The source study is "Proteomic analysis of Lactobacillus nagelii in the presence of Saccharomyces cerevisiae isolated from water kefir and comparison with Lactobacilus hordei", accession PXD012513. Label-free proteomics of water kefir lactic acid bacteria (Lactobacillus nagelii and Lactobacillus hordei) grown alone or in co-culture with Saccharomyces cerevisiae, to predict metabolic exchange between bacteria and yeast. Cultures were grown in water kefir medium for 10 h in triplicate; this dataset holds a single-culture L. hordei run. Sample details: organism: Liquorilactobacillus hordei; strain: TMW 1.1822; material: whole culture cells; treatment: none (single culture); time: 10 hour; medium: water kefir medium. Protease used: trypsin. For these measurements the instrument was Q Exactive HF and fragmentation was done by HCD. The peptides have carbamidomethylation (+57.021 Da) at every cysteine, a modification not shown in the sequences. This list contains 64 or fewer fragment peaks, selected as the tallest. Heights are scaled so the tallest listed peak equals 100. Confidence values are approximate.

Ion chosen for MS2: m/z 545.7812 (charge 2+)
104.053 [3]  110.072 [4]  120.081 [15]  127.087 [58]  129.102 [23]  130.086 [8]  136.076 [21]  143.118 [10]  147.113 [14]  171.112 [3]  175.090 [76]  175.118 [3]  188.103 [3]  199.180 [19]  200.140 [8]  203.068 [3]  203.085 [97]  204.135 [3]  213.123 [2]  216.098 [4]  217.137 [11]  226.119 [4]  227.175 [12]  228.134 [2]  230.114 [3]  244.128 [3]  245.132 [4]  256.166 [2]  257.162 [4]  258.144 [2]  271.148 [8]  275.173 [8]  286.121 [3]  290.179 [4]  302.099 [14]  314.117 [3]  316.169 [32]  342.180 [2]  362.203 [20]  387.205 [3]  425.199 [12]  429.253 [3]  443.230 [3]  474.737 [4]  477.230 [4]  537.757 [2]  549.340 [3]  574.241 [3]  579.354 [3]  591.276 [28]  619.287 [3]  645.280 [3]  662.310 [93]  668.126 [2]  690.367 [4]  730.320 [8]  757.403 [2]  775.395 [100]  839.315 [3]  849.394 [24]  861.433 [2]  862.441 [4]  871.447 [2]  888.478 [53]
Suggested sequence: AMILANDSQK (prob. 0.99)
Modifications: none; Elemental formula: C45H79N13O16S; Calculated monoisotopic mass: 1089.5488 Da; Error: -0.9 ppm; Explained intensity: 71%; Bonds covered: 8 of 9; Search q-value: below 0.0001; From protein: P-type Ca(2+) transporter (BSQ49_00870, A0A3Q8C8D5); Protein positions: 365-374; Residues whose order the peaks leave open: A1-M2
Identified fragments:
- imm(M), 104.053
- y_1-H2O, 129.102
- y_1-NH3, 130.086
- y_1, 147.113
- a_2, 175.090
- internal-SQ-CO, 188.103
- internal-IL-CO, 199.180
- internal-DS, 203.068
- b_2, 203.085
- internal-SQ, 216.098
- internal-MI-CO, 217.137
- internal-IL, 227.175
- internal-MI, 245.132
- y_2-H2O, 257.162
- y_2-NH3, 258.144
- y_2, 275.173
- b_3, 316.169
- y_3, 362.203
- b_4, 429.253
- y_4, 477.230
- y_5-NH3, 574.241
- y_5, 591.276
- y_6-NH3, 645.280
- y_6, 662.310
- y_7, 775.395
- y_8-NH3, 871.447
- y_8, 888.478